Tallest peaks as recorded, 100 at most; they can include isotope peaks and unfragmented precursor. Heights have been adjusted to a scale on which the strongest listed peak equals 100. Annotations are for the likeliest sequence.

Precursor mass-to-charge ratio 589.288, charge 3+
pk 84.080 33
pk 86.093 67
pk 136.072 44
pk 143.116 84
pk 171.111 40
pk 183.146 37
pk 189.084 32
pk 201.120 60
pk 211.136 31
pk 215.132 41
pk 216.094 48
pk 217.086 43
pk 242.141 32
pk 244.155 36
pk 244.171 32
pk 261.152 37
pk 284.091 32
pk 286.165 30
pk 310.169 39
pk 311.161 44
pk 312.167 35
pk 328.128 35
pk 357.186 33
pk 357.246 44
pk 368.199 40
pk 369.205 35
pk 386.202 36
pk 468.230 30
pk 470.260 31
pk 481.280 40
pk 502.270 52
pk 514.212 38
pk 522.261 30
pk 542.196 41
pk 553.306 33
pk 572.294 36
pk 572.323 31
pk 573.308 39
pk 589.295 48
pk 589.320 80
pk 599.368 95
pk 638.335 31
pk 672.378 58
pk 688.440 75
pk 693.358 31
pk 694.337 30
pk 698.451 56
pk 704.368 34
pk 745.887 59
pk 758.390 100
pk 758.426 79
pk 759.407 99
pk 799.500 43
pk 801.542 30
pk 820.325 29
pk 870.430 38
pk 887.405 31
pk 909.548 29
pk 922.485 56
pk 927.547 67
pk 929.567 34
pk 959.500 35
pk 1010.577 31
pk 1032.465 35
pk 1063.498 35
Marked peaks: 357.246 [y3]; 599.368 [y5]; 698.451 [y6]; 799.500 [y7]; 927.547 [y9]; 217.086 [b2]; 909.548 [y9-H2O]; 1010.577 [y10-H2O]; 189.084 [a2]; 84.080 [immonium K-NH3]; 86.093 [immonium L/I]
Candidate: SEGGEDYTGATVIEPLK - 90%
Calculated mass: 1764.8418 Da | Bond coverage: 6 of 16 | Species: Homo sapiens | Precursor neutral mass: 1764.842 Da | Stretches of unproven order: S1-E2, G3-T8, G9-A10, I13-E14, P15-K17

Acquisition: Origin (species): Homo sapiens. Tryptic digest of 4 µg cell lysate injected directly onto a 2 m, 100 µm i.d. monolithic silica C18 capillary column; 8 h gradient at 500 nL/min; TripleTOF 5600. Experimental condition: strain: 201B7 induced pluripotent stem cell line (passage 32); material: cell lysate tryptic digest. The digest was prepared with trypsin. The instrument used was TripleTOF 5600.